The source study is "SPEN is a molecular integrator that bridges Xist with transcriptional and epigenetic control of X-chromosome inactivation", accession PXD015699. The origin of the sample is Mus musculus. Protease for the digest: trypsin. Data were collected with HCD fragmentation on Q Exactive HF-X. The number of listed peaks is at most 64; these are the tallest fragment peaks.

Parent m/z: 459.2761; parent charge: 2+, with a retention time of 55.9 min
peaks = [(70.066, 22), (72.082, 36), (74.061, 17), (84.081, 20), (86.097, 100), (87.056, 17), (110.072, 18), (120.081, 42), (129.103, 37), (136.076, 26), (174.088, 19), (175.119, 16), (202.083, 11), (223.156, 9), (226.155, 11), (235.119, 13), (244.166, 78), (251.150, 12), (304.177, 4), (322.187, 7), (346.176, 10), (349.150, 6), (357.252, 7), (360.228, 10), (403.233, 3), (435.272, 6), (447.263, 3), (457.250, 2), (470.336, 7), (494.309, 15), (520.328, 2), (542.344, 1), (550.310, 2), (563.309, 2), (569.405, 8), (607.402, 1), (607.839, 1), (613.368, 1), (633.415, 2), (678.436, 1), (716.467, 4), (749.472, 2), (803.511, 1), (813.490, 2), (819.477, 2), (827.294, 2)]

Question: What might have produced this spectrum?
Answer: {"NSFVLIPK": "almost certain"}

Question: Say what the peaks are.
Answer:
ion	m/z
imm(P)	70.066
imm(V)	72.082
imm(K-NH3)	84.081
imm(L/I)	86.097
a1	87.056
imm(F)	120.081
y1-H2O	129.103
a2	174.088
b2	202.083
y2-H2O	226.155
y2	244.166
b3	349.150
y3	357.252
int. FVL	360.228
int. SFVL	447.263
y4	470.336
y5	569.405
y6	716.467
y7	803.511

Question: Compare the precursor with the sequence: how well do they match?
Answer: Theory gives m/z 459.2764; the error is then -0.6 ppm.

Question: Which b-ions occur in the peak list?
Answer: b2 and b3.